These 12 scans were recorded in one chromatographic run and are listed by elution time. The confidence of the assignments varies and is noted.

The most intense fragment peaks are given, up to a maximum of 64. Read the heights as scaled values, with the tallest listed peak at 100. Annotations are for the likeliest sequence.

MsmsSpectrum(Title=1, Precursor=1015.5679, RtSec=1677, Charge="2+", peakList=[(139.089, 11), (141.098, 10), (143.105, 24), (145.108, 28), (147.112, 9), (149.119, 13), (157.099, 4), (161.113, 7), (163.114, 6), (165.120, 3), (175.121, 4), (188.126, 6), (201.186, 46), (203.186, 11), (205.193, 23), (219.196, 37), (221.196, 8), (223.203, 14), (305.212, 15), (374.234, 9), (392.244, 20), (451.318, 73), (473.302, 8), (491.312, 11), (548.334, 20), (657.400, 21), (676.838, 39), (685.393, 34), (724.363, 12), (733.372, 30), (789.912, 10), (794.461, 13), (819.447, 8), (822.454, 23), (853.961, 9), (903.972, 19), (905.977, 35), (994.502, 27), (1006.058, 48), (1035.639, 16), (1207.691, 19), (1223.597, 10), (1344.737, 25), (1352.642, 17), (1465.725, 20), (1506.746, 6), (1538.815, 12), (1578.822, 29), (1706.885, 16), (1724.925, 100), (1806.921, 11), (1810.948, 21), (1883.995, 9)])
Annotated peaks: y1 451.318; y6 1035.639; y8 1207.691; y9 1344.737; y11 1538.815; y12++ 819.447; b1 392.244; b2 491.312; b3 548.334; b4 685.393; b5 822.454; b7 994.502; b9 1223.597; b10 1352.642; b10++ 676.838; b11 1465.725; b11++ 733.372; b12 1578.822; b12++ 789.912; b2-H2O 473.302; b11-H2O++ 724.363; a4 657.400; a5 794.461; parent-H2O++ 1006.058; intact tag 305.212
Rank 1: [iTRAQ8plex]-SVGHHGDTQELIK[iTRAQ8plex] picked at isotope +1 [99%]
Explained intensity: 53%
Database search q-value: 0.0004

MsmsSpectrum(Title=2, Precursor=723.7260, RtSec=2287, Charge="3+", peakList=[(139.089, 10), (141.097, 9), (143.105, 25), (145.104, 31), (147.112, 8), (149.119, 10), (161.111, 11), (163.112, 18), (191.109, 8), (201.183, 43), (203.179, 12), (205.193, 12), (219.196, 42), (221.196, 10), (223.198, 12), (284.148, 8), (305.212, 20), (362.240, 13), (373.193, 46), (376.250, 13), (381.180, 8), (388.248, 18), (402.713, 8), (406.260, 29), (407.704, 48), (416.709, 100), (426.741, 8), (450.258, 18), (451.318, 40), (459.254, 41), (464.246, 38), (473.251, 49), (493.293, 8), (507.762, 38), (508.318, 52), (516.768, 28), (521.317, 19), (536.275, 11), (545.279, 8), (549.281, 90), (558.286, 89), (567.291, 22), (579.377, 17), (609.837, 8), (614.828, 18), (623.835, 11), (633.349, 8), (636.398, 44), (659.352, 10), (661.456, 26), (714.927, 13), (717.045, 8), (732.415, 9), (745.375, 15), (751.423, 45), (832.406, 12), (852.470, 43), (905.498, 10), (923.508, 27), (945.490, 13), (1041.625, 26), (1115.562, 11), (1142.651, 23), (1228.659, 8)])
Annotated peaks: y1 451.318; b1 376.250; b4 633.349; b5 732.415; y11-H2O++ 659.352; parent-NH3+++ 717.045; intact tag 305.212
Rank 1: [iTRAQ8plex]-AGAEVVGISGDGSSSHK[iTRAQ8plex] picked at isotope +3 [35%]

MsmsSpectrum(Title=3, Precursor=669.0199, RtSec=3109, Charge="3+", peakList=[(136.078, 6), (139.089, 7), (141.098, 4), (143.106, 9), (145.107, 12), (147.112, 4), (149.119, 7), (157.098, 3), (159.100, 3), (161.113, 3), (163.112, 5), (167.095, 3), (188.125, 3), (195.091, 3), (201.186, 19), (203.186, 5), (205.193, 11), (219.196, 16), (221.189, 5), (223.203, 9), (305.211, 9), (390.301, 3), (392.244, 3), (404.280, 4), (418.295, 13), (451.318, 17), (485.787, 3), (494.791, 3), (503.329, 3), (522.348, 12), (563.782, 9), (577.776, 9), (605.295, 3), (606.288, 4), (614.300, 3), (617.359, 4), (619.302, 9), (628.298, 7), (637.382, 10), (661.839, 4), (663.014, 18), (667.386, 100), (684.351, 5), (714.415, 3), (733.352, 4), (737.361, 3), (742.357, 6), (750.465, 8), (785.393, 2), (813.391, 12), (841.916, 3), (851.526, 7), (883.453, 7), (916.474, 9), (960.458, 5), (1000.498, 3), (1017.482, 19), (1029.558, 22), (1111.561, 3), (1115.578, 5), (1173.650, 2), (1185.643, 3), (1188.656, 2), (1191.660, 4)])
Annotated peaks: none
Rank 1: no peptide assigned

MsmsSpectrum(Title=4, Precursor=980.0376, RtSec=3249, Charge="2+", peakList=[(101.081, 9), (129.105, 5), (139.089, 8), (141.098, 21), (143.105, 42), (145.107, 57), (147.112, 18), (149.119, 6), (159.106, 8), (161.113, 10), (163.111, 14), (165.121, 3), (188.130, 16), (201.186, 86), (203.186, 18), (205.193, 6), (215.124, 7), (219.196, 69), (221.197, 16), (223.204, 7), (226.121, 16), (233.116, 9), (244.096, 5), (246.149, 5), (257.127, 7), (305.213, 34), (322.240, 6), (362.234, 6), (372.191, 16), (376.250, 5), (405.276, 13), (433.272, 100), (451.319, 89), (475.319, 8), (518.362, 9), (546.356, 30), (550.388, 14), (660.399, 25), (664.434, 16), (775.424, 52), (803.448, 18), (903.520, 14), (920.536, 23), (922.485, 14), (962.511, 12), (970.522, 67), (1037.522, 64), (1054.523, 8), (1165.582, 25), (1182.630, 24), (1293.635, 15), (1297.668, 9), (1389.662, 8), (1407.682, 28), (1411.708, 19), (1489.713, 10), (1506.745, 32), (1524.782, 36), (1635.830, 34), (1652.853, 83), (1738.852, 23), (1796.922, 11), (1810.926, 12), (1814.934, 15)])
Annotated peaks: y1 451.319; y2 550.388; y3 664.434; y8 1297.668; b1 433.272; b2 546.356; y5-NH3 903.520; b10-H2O 1489.713; a1 405.276; a2 518.362; parent-H2O++ 970.522; intact tag 305.213
Rank 1: [iTRAQ8plex]-QLDDFDQQNVK[iTRAQ8plex] picked at isotope +1 [90%]
Explained intensity: 27%
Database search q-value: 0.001

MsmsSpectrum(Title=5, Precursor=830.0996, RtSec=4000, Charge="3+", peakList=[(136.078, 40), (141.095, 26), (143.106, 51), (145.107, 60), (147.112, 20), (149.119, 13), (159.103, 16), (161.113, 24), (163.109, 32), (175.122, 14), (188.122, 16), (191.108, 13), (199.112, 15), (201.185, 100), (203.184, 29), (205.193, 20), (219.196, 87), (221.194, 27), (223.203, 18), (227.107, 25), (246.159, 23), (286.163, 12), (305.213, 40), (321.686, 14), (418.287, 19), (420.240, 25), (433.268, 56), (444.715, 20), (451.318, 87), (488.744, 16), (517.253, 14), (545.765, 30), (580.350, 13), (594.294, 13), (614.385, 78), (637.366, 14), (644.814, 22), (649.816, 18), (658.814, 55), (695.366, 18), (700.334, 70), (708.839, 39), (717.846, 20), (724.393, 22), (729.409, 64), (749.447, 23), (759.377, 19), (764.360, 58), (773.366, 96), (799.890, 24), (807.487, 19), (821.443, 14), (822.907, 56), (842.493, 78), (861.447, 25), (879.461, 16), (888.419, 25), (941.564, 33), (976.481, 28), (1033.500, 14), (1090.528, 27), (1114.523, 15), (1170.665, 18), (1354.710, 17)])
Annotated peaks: y1 451.318; y2 614.385; y3 729.409; y4 842.493; y5 941.564; y7 1170.665; b1 433.268; b3 637.366; b4 724.393; b5 861.447; b6 976.481; b6++ 488.744; b7 1033.500; b7++ 517.253; b8 1090.528; b8++ 545.765; b9++ 594.294; b10++ 658.814; b12++ 773.366; b13++ 822.907; b10-H2O++ 649.816; b11-H2O++ 700.334; b12-H2O++ 764.360; immonium Y 136.078; intact tag 305.213
Rank 1: [iTRAQ8plex]-QFGSHN[Deamidated]GGPETQVIDYK[iTRAQ8plex] picked at isotope +2 [90%]
Explained intensity: 51%

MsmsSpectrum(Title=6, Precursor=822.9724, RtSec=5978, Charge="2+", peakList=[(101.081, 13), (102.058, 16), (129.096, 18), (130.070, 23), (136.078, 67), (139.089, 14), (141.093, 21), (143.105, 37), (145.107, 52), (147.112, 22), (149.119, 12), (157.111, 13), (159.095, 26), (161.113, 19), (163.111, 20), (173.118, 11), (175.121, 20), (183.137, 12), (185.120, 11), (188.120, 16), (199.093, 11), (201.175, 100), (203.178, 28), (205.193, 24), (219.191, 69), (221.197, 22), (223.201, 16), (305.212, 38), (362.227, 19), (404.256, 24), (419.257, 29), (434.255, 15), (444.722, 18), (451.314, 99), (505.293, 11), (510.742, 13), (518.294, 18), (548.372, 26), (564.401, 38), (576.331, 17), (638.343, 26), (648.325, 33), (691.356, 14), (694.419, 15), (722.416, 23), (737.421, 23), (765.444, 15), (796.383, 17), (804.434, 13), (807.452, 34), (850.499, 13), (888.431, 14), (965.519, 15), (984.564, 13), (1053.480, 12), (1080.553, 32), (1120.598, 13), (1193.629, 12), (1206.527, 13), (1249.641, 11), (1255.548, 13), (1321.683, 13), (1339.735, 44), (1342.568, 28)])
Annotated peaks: y1 451.314; y2 564.401; b3 638.343; b4 737.421; b5 850.499; b6 965.519; b7 1080.553; b8 1193.629; intact tag 305.212
Rank 1: [iTRAQ8plex]-GFEVIDDIK[iTRAQ8plex] picked at isotope +1 [99%]
Explained intensity: 19%
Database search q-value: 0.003

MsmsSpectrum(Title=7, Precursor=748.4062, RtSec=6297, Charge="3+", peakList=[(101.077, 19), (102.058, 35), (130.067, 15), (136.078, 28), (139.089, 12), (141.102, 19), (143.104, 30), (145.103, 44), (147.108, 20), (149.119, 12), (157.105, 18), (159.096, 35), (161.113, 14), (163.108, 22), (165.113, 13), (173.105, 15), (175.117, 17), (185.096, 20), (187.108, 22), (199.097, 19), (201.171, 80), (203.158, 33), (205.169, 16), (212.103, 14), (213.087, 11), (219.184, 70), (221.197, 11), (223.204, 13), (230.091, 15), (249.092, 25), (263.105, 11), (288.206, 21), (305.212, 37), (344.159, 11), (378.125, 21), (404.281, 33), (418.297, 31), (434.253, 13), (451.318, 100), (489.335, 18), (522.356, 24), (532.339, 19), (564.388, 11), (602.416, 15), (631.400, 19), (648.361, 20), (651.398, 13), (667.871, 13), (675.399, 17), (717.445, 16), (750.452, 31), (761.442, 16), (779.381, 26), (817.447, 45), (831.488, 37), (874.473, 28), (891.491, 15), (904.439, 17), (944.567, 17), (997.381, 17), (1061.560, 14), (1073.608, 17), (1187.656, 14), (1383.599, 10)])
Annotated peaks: y1 451.318; y2 522.356; y3 651.398; b1 418.297; b2 489.335; b3 602.416; b4 717.445; b5 831.488; b6 944.567; b7 1073.608; b8 1187.656; intact tag 305.212
Rank 1: [iTRAQ8plex]-LALDNLENFQEEAK[iTRAQ8plex] picked at isotope +1 [50%] or [iTRAQ8plex]-LALDNLENFQ[Deamidated]EEAK[iTRAQ8plex] [40%]
The extra dalton could be deamidation or an isotope peak.

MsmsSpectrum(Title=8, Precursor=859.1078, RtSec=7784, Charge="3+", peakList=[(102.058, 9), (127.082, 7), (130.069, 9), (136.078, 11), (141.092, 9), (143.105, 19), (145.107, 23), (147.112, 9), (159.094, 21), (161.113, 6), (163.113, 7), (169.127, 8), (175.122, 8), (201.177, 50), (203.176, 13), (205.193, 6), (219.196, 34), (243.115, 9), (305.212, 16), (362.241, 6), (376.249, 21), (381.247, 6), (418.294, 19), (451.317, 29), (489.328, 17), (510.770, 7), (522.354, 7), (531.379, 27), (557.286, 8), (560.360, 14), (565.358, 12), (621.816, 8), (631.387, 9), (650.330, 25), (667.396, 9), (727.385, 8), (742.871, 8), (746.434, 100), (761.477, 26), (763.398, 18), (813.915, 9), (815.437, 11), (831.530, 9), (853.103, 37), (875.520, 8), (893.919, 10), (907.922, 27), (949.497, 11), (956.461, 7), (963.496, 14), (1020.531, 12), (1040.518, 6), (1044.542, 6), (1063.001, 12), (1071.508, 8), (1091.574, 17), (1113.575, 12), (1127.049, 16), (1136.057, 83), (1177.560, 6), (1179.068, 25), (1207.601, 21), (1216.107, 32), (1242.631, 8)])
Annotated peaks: y1 451.317; y2 565.358; y4 761.477; y4++ 381.247; y8 1113.575; y8++ 557.286; y9 1242.631; y9++ 621.816; y11++ 742.871; y13++ 813.915; y15++ 963.496; b3 650.330; b5 949.497; b6 1020.531; b7 1091.574; parent-H2O+++ 853.103; immonium W 159.094; intact tag 305.212
Rank 1: [iTRAQ8plex]-TEDLWAALEEGSGEPVNK[iTRAQ8plex] with a sodium ion in place of a proton (+21.982 Da) (unlocalised) [90%]

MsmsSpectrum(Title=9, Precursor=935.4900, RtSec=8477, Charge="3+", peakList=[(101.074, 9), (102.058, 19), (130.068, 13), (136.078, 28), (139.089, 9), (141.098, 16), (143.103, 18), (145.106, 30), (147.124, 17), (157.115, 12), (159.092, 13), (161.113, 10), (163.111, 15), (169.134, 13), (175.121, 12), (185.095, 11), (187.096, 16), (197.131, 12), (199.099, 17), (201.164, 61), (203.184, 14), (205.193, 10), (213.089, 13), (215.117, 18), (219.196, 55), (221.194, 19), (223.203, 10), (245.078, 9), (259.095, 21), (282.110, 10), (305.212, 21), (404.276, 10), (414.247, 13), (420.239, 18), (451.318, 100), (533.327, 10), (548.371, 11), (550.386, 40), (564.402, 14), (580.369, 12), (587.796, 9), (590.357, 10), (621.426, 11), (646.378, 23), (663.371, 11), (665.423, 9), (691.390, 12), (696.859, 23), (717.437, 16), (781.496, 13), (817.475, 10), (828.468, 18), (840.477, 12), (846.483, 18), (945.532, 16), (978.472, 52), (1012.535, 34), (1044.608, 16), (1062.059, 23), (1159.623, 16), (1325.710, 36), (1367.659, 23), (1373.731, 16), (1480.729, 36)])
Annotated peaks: y1 451.318; y2 550.386; y3 665.423; y4 828.468; y9 1325.710; y9++ 663.371; b1 420.239; b2 533.327; b4 717.437; b5 846.483; immonium Y 136.078; immonium W 159.092; intact tag 305.212
Rank 1: [iTRAQ8plex]-DLIAESWDEIPDSVVYDVK[iTRAQ8plex] picked at isotope +3 [90%]
Explained intensity: 27%
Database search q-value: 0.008

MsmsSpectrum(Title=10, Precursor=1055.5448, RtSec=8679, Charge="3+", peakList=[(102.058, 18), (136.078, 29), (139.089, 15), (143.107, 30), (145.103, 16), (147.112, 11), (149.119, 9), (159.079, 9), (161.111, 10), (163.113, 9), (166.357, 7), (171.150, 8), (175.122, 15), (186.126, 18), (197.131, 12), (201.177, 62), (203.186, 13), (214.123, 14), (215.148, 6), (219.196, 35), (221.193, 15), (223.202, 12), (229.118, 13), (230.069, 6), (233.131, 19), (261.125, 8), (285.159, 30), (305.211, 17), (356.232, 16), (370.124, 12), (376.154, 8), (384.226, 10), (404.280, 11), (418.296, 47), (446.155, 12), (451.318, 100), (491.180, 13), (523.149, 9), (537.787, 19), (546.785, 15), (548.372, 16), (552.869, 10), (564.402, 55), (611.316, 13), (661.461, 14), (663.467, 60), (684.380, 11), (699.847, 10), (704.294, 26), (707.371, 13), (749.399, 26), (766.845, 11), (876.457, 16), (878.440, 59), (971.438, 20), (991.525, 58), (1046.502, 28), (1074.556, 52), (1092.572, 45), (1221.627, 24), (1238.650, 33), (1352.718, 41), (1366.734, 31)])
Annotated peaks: y1 451.318; y2 564.402; y3 663.467; b1 418.296; b4 749.399; b5 878.440; b6 991.525; b7 1092.572; b9 1352.718; b7-H2O 1074.556; b8-H2O 1221.627; PY internal 261.125; DDPY internal 491.180; intact tag 305.211
Rank 1: [iTRAQ8plex]-ISEDEITFLTGGDDPYN[Deamidated]DNVVLK[iTRAQ8plex] picked at isotope +1 [50%] or [iTRAQ8plex]-ISEDEITFLTGGDDPYNDN[Deamidated]VVLK[iTRAQ8plex] picked at isotope +1 [35%] or [iTRAQ8plex]-ISEDEITFLTGGDDPYNDNVVLK[iTRAQ8plex] picked at isotope +2 [5%]
The extra dalton could be deamidation or an isotope peak.

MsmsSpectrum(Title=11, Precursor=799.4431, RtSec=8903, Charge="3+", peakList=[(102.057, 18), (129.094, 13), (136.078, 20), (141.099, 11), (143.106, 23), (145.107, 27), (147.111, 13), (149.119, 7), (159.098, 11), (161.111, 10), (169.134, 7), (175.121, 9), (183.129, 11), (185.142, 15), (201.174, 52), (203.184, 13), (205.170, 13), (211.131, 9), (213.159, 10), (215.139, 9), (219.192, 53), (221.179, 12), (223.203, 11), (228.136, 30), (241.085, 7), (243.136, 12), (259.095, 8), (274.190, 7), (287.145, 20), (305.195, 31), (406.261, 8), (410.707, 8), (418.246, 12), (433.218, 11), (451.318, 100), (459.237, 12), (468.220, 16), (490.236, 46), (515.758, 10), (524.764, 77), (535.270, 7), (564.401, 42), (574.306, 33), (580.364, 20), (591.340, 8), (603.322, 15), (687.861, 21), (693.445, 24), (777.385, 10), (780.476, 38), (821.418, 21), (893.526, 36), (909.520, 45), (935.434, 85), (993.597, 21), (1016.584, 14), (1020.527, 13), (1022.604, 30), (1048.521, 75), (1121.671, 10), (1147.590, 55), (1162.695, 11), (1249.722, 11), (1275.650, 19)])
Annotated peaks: none
Rank 1: no peptide assigned

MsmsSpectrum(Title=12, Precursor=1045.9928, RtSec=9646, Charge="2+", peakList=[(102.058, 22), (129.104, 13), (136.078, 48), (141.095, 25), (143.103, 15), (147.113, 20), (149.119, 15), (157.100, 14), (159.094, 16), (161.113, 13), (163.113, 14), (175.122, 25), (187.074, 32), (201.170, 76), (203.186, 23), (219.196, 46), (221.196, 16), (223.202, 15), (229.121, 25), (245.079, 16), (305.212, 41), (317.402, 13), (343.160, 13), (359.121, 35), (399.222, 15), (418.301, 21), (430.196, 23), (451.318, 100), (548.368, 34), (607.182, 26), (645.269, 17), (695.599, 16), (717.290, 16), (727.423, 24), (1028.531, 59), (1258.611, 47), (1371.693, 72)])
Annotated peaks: y1 451.318; y3 727.423; y5 1028.531; y7 1258.611; y8 1371.693; b2 187.074; b4 359.121; b6 607.182; ADGV internal 343.160; immonium W 159.094; intact tag 305.212
Rank 1: DADGVC[Methylthio]ILTEWDEFK[iTRAQ8plex] [99%]
Explained intensity: 44%

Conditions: Species listed for the study: Lupinus albus and Lupinus mutabilis. The study asks how sugar starvation and asparagine feeding change the proteome of lupin embryonic axes, with a focus on lipid breakdown, peroxisomes and autophagy. Embryonic axes of white lupin and Andean lupin were isolated from imbibed seeds and cultured for 96 h in the dark on Heller medium with or without 60 mM sucrose, each with or without 35 mM asparagine. Proteins were compared by multiplexed iTRAQ labelling in three independent experiments. Conditions of this sample: material: embryonic axes; time: 96 h in vitro culture; medium: Heller medium. Peptides were produced with trypsin as the protease. Source instrument: Q Exactive.